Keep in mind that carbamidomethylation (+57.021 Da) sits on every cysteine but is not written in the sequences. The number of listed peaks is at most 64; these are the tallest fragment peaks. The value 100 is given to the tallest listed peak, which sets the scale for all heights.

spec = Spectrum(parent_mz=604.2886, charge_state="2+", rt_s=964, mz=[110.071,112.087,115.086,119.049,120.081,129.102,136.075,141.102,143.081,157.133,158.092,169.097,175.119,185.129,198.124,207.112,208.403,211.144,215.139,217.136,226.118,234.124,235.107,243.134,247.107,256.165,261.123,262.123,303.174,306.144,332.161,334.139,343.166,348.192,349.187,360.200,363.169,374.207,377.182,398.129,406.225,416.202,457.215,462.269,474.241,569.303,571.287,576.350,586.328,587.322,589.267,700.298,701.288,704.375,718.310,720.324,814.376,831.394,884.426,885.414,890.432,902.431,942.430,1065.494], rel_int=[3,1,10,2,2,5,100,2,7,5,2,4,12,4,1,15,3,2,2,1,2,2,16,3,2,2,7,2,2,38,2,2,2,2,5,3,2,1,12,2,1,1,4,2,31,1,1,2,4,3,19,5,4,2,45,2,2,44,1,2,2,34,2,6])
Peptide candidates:
1. AAYAIEDNGQR (very strong, 99%)
Calculated mass: 1206.5629 Da
Matched intensity: 85%
Bonds covered: 9 of 10
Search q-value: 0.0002
Observed mass: 1206.563 Da
Fragment ions: {"175.119": "y1", "303.174": "y2", "360.200": "y3", "474.241": "y4", "589.267": "y5", "718.310": "y6", "831.394": "y7", "416.202": "y7++", "902.431": "y8", "1065.494": "y9", "143.081": "b2", "306.144": "b3", "377.182": "b4", "158.092": "y1-NH3", "457.215": "y4-NH3", "700.298": "y6-H2O", "701.288": "y6-NH3", "884.426": "y8-H2O", "115.086": "a2", "349.187": "a4", "157.133": "int(AI-CO)", "185.129": "int(AI)", "207.112": "int(AY-CO)", "215.139": "int(IE-CO)", "235.107": "int(AY)", "243.134": "int(IE)", "348.192": "int(YAI)", "112.087": "immonium R-NH3", "136.075": "immonium Y"}

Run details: Cleavage enzyme: trypsin. Instrument: Q Exactive; fragmentation: HCD.